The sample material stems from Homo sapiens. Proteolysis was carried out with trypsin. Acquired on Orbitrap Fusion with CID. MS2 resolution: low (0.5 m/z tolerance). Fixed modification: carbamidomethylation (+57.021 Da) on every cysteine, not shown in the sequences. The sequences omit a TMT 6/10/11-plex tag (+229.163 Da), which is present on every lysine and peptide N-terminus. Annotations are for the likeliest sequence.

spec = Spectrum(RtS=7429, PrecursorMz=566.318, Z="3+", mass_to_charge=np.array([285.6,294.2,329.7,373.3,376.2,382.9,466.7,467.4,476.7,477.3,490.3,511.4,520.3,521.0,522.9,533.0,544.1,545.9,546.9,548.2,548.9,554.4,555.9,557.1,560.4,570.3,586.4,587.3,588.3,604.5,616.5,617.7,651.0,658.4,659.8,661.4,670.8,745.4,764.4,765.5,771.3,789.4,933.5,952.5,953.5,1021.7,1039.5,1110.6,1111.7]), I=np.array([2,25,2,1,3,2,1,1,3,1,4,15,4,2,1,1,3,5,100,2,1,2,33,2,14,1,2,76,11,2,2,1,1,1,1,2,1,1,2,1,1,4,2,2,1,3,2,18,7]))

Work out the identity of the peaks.
y3 2+ 294.2 | y4 2+ 329.7 | y1 376.2 | b5 2+ 476.7 | y2 490.3 | b6-H2O 2+ or b2-H2O 511.4 | b6 2+ 520.3 | b7-H2O 2+ 546.9 | b7 2+ 555.9 | prec-H2O 3+ 560.4 | y3 587.3 | y3 isotope 588.3 | b9 2+ 661.4 | y5 745.4 | b4 789.4 | b5 952.5 | b5 isotope 953.5 | b6 1039.5 | b7 1110.6 | b7 isotope 1111.7

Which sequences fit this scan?
1. WLPYYSAPNK | very high

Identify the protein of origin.
Papilin (PAPLN, O95428), residues 106 to 115.

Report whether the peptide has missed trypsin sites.
The peptide contains none.

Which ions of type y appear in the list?
y1, y2, y3, y4 and y5.